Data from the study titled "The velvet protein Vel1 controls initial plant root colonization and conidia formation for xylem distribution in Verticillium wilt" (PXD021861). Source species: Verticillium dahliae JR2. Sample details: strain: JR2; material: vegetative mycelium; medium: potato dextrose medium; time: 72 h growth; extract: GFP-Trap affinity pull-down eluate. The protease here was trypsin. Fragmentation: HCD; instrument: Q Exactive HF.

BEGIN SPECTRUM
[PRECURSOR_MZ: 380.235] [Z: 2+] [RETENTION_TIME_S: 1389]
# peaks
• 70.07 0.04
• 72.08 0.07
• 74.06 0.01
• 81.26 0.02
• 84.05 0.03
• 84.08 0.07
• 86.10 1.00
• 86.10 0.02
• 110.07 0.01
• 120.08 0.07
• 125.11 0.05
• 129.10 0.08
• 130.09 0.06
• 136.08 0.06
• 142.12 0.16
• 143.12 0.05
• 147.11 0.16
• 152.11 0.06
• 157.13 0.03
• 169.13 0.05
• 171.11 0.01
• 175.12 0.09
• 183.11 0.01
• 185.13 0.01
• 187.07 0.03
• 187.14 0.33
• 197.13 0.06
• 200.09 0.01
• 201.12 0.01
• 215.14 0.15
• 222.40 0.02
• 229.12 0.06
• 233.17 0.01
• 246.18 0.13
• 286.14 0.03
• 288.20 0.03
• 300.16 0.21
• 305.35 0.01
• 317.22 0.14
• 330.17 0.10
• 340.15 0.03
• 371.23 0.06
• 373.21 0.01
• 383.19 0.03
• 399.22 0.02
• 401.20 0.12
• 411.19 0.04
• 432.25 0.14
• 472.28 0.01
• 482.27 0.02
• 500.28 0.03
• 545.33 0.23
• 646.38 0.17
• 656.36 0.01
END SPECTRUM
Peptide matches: {"LTLDAVK": "99%"}
Formula: C34H62N8O11; Calculated mass: 758.4538 Da; Matched intensity: 77%; Observed mass: 758.455 Da; Order not shown by the fragments: none
Matched peaks:
imm. V: 72.08
imm. T: 74.06
imm. K-NH3: 84.08
imm. L/I: 86.10
y1-H2O: 129.10
y1-NH3: 130.09
AV-CO internal: 143.12
y1: 147.11
AV internal: 171.11
DA internal: 187.07
a2: 187.14
b2-H2O: 197.13
LD-CO internal: 201.12
b2: 215.14
LD internal: 229.12
y2: 246.18
DAV internal: 286.14
LDA internal: 300.16
y3: 317.22
TLD internal: 330.17
LDAV internal: 399.22
TLDA internal: 401.20
y4: 432.25
y5: 545.33
y6: 646.38